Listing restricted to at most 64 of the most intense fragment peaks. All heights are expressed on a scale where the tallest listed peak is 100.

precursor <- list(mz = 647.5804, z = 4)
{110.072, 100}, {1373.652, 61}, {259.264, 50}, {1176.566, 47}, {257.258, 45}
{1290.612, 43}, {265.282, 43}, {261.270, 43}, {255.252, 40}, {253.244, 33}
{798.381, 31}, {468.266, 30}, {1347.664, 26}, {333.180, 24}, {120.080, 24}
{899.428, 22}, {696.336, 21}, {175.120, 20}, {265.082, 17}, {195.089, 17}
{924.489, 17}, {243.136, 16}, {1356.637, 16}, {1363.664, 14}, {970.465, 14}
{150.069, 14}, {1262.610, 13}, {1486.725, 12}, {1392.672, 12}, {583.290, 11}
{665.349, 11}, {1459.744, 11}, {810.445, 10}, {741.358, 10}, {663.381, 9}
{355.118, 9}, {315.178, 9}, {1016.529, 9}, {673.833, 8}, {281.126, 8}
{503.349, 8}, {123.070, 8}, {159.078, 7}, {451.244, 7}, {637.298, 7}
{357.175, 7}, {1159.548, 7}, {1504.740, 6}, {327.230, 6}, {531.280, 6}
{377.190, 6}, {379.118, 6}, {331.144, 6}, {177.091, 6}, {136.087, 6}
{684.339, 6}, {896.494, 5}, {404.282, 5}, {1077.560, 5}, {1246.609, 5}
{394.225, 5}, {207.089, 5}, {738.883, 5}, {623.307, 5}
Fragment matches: {"immonium H": 110.072, "b9-H2O": 1373.652, "b7": 1176.566, "b8": 1290.612, "y8": 798.381, "y4": 468.266, "immonium F": 120.080, "y9": 899.428, "b9++": 696.336, "y1": 175.120, "b5": 924.489, "y10": 970.465, "b10-H2O": 1486.725, "y5": 583.290, "b4": 810.445, "y7": 741.358, "b3": 663.381, "b2": 503.349, "y4-NH3": 451.244, "b8-NH3++": 637.298, "b7-NH3": 1159.548, "b10": 1504.740, "b6++": 531.280, "y6": 684.339, "a5": 896.494, "b1": 404.282}
First choice: [TMTpro]-VVC[Carbamidomethyl]FNHDNTLLATGGTDGHVR
Estimated probability: 99%
Chemical formula: C104[13C]7H176N32[15N]2O35S
Precursor error: -0.3 ppm
Intensity explained: 49%
Bond coverage: 18 of 20
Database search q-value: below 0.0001
From protein: Prolactin regulatory element-binding protein (Preb, G3GXS8)
Species: Cricetulus griseus
Neutral mass: 2586.292 Da

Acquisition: The sample is from Cricetulus griseus. Sample details: run type: fraction series; strain: CHO-K1 GS; material: cells; extract: tryptic peptides, high pH reversed-phase fraction; fraction: fraction 3. The sample was digested using trypsin. Instrument = timsTOF Pro.